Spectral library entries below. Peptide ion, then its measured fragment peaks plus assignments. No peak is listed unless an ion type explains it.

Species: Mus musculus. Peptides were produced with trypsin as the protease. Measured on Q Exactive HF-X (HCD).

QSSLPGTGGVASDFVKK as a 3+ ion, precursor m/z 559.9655
120.0808/327 [imm F]  129.1023/1000 [y1-H2O]  130.0862/280 [y1-NH3]  141.0653/65 [internal GT-H2O]  147.1125/375 [y1]
155.0810/117 [internal PG]  159.0761/87 [internal GT]  173.1288/139 [internal SL-CO]  198.0865/65 [b2-H2O]  199.0707/71 [b2-NH3]
201.1227/77 [internal SL]  216.0976/159 [b2]  256.1293/122 [internal PGT]  275.2074/237 [y2]  285.1207/70 [b3-H2O]
350.1343/77 [internal SDF]  397.7240/141 [y7²⁺]  398.2019/228 [b4-H2O]  469.2372/107 [internal PGTGGV]  504.2753/87 [y10²⁺]
521.3431/146 [y4]  545.7975/64 [y11-H2O²⁺]  552.2801/107 [b6-H2O]  583.3059/94 [y12²⁺]  622.8351/243 [y13-H2O²⁺]
631.8394/755 [y13²⁺]  723.4057/335 [y6]  767.3684/290 [b9-H2O]  785.3759/92 [b9]  794.4393/780 [y7]
884.4413/96 [b10]  893.5005/93 [y8]  950.5232/114 [y9]  1007.5629/169 [y10]  1108.5991/75 [y11]
1165.6096/84 [y12]
Confidence: 99%